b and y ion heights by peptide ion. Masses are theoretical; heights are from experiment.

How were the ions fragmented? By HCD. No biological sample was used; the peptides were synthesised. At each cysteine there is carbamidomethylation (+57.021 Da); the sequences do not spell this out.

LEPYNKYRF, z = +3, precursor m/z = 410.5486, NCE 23
243.134	140	b2
445.730	30	y6(2+)
485.251	40	y3
494.256	999	y7(2+)
558.777	50	y8(2+)
727.389	40	y5
890.452	20	y6

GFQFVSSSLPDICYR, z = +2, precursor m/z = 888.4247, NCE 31
175.119	100	y1
205.097	160	b2
333.156	460	b3
338.182	40	y2
480.224	190	b4
498.213	150	y3
579.293	60	b5
611.297	330	y4
666.325	30	b6
726.324	40	y5
753.357	10	b7
823.377	729	y6
936.461	200	y7
1023.493	250	y8
1110.525	300	y9
1197.557	999	y10
1278.636	20	b12
1296.625	320	y11
1443.694	190	y12

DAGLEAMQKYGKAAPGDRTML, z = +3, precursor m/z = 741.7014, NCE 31
132.102	20	y1
187.071	210	b2
244.093	659	b3
357.177	160	b4
395.200	210	y7(2+)
430.718	30	y8(2+)
486.219	100	b5
520.291	100	y4
530.284	40	y10(2+)
557.257	70	b6
558.795	20	y11(2+)
635.318	20	y5
640.327	60	y12(2+)
682.337	80	b13(2+)
688.297	20	b7
692.340	90	y6
704.374	160	y13(2+)
717.856	80	b14(2+)
768.404	110	y14(2+)
789.392	999	y7
816.356	20	b8
833.924	220	y15(2+)
860.429	320	y8
869.442	410	y16(2+)
931.467	320	y9
933.964	509	y17(2+)
990.506	80	y18(2+)
1019.016	180	y19(2+)
1059.562	50	y10
1107.514	20	b10
1116.583	140	y11
1279.646	80	y12
1407.741	20	y13

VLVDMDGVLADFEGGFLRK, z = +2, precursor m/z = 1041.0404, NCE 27
213.160	307	b2
427.255	154	b4
673.323	154	b6
677.409	230	y6
704.883	230	y13(2+)
730.344	230	b7
827.917	307	y15(2+)
829.412	230	b8
885.430	307	y16(2+)
934.964	461	y17(2+)
953.520	384	y8
991.506	154	y18(2+)
1068.547	384	y9
1139.584	692	y10
1252.668	999	y11
1351.737	154	y12
1408.758	384	y13
1523.785	384	y14
1654.826	154	y15
1769.853	230	y16